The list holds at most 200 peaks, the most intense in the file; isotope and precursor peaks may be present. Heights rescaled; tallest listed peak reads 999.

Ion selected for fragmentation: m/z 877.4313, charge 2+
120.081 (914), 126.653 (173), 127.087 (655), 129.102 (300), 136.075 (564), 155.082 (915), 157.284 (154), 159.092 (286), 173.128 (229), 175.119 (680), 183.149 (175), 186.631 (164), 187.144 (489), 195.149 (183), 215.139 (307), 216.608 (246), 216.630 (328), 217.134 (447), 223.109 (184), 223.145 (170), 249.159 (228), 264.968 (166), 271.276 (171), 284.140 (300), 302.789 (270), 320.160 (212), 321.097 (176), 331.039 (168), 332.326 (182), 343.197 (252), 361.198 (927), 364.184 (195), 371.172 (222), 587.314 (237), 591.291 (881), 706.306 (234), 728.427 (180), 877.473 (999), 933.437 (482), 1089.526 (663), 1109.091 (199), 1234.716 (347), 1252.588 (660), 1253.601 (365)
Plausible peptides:
#1 GPFSLYGVNIDTEWR (99%)
Modified residues: none
Error: +0.5 ppm
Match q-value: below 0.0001
Protein match: tRNA U34 carboxymethyltransferase (cmoB, B4ETP0)
Location: 93-107
Order not shown by the fragments: G1-P2, F3-L5, G7-V8, N9-I10, T12-E13
Identified fragments: {"120.08": "immonium F", "127.09": "a2", "136.08": "immonium Y", "155.08": "b2", "159.09": "immonium W", "175.12": "y1", "284.14": "b3-H2O", "320.16": "internal YGV", "361.20": "y2", "364.18": "internal SLY", "371.17": "b4-H2O", "591.29": "y4", "706.31": "y5", "933.44": "y7", "1089.53": "y9", "1252.59": "y10", "1253.60": "y10 iso1"}

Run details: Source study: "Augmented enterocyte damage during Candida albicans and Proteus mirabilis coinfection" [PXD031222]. Species in the dataset: Candida albicans and Proteus mirabilis HI4320. Pellets were bead-beaten in SDS lysis buffer; supernatants were concentrated on C4 SPE. Proteins were reduced, alkylated, acetone-precipitated and digested with trypsin/LysC. Nano-LC on a 50 cm C18 column, positive ESI, Q Exactive HF data-dependent Top15 HCD, label-free. The sample: strain: HI4320; medium: KBM cell culture medium; treatment: none (unconditioned medium); time: 5 h. Digested with trypsin. Note that the instrument was Q Exactive HF.